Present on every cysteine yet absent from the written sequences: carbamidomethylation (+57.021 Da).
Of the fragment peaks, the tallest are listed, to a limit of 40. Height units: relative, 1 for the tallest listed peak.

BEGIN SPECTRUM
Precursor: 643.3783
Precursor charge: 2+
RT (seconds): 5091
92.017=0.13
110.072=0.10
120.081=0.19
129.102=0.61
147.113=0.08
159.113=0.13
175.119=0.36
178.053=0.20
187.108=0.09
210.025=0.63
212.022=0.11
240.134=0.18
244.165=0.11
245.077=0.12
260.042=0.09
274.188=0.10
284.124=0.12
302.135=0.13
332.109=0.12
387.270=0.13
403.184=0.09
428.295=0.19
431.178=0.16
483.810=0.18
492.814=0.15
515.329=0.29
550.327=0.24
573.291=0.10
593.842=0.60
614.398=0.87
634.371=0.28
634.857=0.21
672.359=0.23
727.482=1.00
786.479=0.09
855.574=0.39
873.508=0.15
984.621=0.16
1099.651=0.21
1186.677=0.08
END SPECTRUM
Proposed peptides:
1. VSDEKIVQLVR (almost certain, 99%)
Mods: none
Calculated monoisotopic mass: 1284.7402 Da
Mass error: +1.5 ppm
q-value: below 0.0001
From protein: S-adenosylmethionine synthase (metK, Q9I5Z0)
Organism: Pseudomonas aeruginosa
Residues whose order the peaks leave open: none
Assigned peaks:
159.113 a2
175.119 y1
187.108 b2
245.077 internal DE
274.188 y2
284.124 b3-H2O
302.135 b3
332.109 internal SDE
387.270 y3
403.184 a4
428.295 y7^2
431.178 b4
483.810 y8-H2O^2
492.814 y8^2
515.329 y4
550.327 y9^2
593.842 y10^2
614.398 y5
634.371 p-H2O^2
672.359 b6
727.482 y6
855.574 y7
984.621 y8
1099.651 y9
1186.677 y10

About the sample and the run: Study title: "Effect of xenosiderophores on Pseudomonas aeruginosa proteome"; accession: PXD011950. organism=Pseudomonas aeruginosa PAO1. The digestion used trypsin. The instrument was Q Exactive.